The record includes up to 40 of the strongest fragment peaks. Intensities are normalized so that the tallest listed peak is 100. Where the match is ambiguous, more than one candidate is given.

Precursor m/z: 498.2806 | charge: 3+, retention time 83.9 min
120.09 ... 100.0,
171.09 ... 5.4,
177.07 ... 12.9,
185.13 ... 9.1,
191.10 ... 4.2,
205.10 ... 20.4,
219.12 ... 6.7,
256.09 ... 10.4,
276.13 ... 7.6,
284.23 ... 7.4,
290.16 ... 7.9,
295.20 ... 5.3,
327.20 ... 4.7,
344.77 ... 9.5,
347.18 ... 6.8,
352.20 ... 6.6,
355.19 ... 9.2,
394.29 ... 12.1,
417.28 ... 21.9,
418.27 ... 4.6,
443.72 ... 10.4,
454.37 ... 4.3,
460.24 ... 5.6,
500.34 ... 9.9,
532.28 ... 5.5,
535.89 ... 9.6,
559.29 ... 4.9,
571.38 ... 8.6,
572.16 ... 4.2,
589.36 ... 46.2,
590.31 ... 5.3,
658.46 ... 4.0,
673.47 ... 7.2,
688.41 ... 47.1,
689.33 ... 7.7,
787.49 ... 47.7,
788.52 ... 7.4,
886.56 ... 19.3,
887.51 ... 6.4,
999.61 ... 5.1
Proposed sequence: FGFAALVVVGDGKGR (prob. 0.99)
PTMs: none
Molecular formula: C69H109N19O18
Cleavages seen: 11 of 14
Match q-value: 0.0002
Order not shown by the fragments: G12-R15
Interpreted peaks: {"Imm-F": 120.09, "a2": 177.07, "b2": 205.10, "y6++": 295.20, "y7++ or b7-H2O++": 344.77, "b3": 352.20, "y8++ or b8-H2O++": 394.29, "y4": 417.28, "y4 isotope": 418.27, "y9++ or b9-H2O++": 443.72, "y10++": 500.34, "y5": 532.28, "y11++": 535.89, "y12++ or y6-H2O": 571.38, "y6": 589.36, "y6 isotope": 590.31, "y14++": 673.47, "y7": 688.41, "y7 isotope": 689.33, "y8": 787.49, "y8 isotope": 788.52, "y9": 886.56, "y9 isotope": 887.51, "y10": 999.61}

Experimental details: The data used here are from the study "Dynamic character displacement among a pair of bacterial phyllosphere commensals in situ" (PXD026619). The study's record names Rhizobium sp. Leaf68 and Sphingomonas sp. Leaf257. The digest was prepared with trypsin. MS/MS on Orbitrap Fusion, fragmentation by HCD. Expect fragment mass errors of up to 0.5 m/z.